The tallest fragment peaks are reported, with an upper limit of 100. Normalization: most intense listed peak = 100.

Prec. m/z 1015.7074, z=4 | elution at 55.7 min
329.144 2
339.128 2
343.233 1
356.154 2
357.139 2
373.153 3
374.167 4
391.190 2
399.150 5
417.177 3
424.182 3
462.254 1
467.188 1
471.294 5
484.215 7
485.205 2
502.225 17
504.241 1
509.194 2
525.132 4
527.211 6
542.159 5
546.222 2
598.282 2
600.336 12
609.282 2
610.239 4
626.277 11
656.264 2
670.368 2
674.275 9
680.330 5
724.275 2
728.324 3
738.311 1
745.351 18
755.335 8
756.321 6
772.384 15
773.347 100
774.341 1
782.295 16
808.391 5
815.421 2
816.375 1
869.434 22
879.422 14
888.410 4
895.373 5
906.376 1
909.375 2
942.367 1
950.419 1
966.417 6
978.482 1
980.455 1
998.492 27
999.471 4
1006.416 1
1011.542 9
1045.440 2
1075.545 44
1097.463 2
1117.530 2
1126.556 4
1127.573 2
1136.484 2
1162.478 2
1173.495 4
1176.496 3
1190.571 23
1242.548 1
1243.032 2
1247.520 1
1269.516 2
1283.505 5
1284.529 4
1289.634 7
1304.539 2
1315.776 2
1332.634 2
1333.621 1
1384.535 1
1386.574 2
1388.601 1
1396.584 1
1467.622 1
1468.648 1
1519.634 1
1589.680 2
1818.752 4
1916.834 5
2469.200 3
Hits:
  QSSAQPPNDADGDIAMGDDTKAGEAEAQVDPVAQAM(ox)SDIK, good, 90%
Formula: C164H263N47O69S2
Calculated mass: 4058.7957 Da
Precursor mass error: +1.2 ppm
Backbone bonds with an ion: 14 of 39
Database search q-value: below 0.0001
Peak identities:
| m/z | ion |
|---|---|
| 329.144 | int EAQ |
| 356.154 | b4-H2O |
| 357.139 | b4-NH3 |
| 374.167 | b4 |
| 424.182 | int PPND |
| 462.254 | y4 |
| 484.215 | b5-H2O |
| 485.205 | b5-NH3 |
| 502.225 | b5 |
| 609.282 | y5 |
| 680.330 | y6 |
| 808.391 | y7 |
| 815.421 | y8-CH4SO |
| 879.422 | y8 |
| 978.482 | y9 |
| 1011.542 | y10-CH4SO |
| 1075.545 | y10 |
| 1190.571 | y11 |
| 1283.505 | b13 |
| 1289.634 | y12 |
| 1332.634 | y26^2 |
| 1396.584 | b14 |
| 1467.622 | b15 |

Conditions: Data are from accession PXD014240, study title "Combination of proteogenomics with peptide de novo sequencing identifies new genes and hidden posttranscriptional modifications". Biological source: Sordaria macrospora. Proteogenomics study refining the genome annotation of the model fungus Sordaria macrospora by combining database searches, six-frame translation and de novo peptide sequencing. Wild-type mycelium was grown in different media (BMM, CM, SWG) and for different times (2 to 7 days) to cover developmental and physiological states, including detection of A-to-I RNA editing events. The protein sample was treated with trypsin for digestion.